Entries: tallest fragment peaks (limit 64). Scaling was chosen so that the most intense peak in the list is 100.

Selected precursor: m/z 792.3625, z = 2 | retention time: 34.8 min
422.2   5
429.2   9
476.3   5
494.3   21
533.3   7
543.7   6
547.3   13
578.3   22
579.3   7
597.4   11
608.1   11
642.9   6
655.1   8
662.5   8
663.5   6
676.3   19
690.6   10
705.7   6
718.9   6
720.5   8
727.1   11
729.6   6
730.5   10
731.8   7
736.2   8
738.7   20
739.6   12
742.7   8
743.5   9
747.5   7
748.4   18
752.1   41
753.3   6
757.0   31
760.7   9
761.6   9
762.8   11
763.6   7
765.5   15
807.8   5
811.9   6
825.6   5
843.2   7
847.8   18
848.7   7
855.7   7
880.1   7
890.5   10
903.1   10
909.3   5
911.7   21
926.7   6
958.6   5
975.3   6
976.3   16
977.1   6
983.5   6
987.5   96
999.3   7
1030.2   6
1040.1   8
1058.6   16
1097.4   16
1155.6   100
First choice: LADEPAPDVEAEDGR
Reliability: 0.99
Monoisotopic mass: 1582.7111 Da
Protein: Caskin-1 (Caskin1, Q6P9K8)
Species: Mus musculus
Order not fixed by the main ion series: L1-D3, P7-V9, E12-R15
Explained peaks:
422.2   5 unknown
429.2   9 b4
476.3   5 y4
494.3   21 y9(2+)
533.3   7 unknown
543.7   6 unknown
547.3   13 y5
578.3   22 y11(2+)
579.3   7 unknown
597.4   11 b6
608.1   11 unknown
642.9   6 y12(2+)
655.1   8 unknown
662.5   8 unknown
663.5   6 unknown
676.3   19 y6
690.6   10 unknown
705.7   6 unknown
718.9   6 unknown
720.5   8 unknown
727.1   11 unknown
729.6   6 unknown
730.5   10 unknown
731.8   7 unknown
736.2   8 unknown
738.7   20 unknown
739.6   12 unknown
742.7   8 unknown
743.5   9 unknown
747.5   7 unknown
748.4   18 unknown
752.1   41 unknown
753.3   6 unknown
757.0   31 unknown
760.7   9 unknown
761.6   9 unknown
762.8   11 unknown
763.6   7 unknown
765.5   15 unknown
807.8   5 unknown
811.9   6 unknown
825.6   5 unknown
843.2   7 unknown
847.8   18 unknown
848.7   7 unknown
855.7   7 unknown
880.1   7 unknown
890.5   10 y8 or b9-18
903.1   10 unknown
909.3   5 unknown
911.7   21 unknown
926.7   6 unknown
958.6   5 unknown
975.3   6 unknown
976.3   16 unknown
977.1   6 unknown
983.5   6 unknown
987.5   96 y9
999.3   7 unknown
1030.2   6 unknown
1040.1   8 unknown
1058.6   16 y10
1097.4   16 unknown
1155.6   100 y11

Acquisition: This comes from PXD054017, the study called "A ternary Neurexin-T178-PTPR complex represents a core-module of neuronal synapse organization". The study's record names Mus musculus and Rattus norvegicus. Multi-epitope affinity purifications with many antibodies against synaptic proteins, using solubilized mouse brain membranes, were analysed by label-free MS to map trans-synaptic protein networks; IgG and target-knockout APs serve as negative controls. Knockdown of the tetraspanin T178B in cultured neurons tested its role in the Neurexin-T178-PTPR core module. Brain or neuron membrane fractions solubilized in CL-91, affinity-purified, run briefly on SDS-PAGE, lanes cut in two sections, in-gel trypsin digest; nanoLC C18, acetic acid/acetonitrile gradient, Orbitrap Elite (CID top10) or Q Exactive HF-X (HCD top25), positive mode. The sample: material: brain membrane fraction; treatment: affinity purification with anti-RTN4R; method: Orbitrap Elite, CID top10. Digestion: trypsin. Low-resolution MS/MS; allow 0.5 m/z on fragment masses.